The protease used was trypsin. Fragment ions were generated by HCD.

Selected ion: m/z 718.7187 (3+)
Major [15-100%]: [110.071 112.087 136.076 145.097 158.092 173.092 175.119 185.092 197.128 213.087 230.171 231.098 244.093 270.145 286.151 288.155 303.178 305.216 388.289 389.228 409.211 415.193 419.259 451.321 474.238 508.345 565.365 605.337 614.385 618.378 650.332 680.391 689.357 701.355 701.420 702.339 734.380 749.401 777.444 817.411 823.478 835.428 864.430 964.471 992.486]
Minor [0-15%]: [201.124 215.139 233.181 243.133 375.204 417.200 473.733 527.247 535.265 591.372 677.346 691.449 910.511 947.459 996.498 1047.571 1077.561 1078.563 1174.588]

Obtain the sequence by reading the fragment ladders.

The precursor appears at m/z 718.7187 with charge 3+; its neutral mass is 2153.134 Da.

Beginning at water plus a proton (19.018), read the y ions from the C-terminus:
y1 451.321: +432.303 = K(+304.21)
y2 508.345: +57.024 = G
y3 565.365: +57.020 = G
y4 680.391: +115.026 = D
y5 777.444: +97.053 = P
The whole peptide (MH+) lies 1376.70 above the last y ion, matching unidentified residues

Take a proton (1.007) as the start and read the b series from the N-terminus:
b1 419.259: +418.252 = N with the terminal +304.21
b2 605.337: +186.078 = W
b3 734.380: +129.043 = E
b4 835.428: +101.048 = T
b5 964.471: +129.043 = E
b6 1077.561: +113.090 = L/I

The complement of y 777.444 lies 300.14 from b 1077.561: unidentified residues

Reading, N- to C-terminus: [TMTpro]-NWETEL<gap 300.14>PDGGK[TMTpro] (unresolved stretches are given as masses). Each L may be isoleucine.

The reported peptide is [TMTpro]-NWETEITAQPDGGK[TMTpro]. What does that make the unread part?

TAQ accounts for the 300.14 gap (calc. 300.143).
The whole peptide comes to 2153.125 Da, against 2153.134 measured.

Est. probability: 99%
Fragment assignments: 451.321 -> y1, 508.345 -> y2, 565.365 -> y3, 680.391 -> y4, 777.444 -> y5, 389.228 -> y5^2, 419.259 -> b1, 605.337 -> b2, 734.380 -> b3, 835.428 -> b4, 964.471 -> b5, 1077.561 -> b6, 817.411 -> b4-H2O, 305.216 -> intact tag, 1078.563 -> b6+i
Probably co-isolated: [TMTpro]-TDGFAEAIHSPQVAGVPR, 3+, precursor 719.39. Ions: 175.119 -> y1, 823.478 -> y8, 910.511 -> y9, 996.498 -> b7, 1047.571 -> y10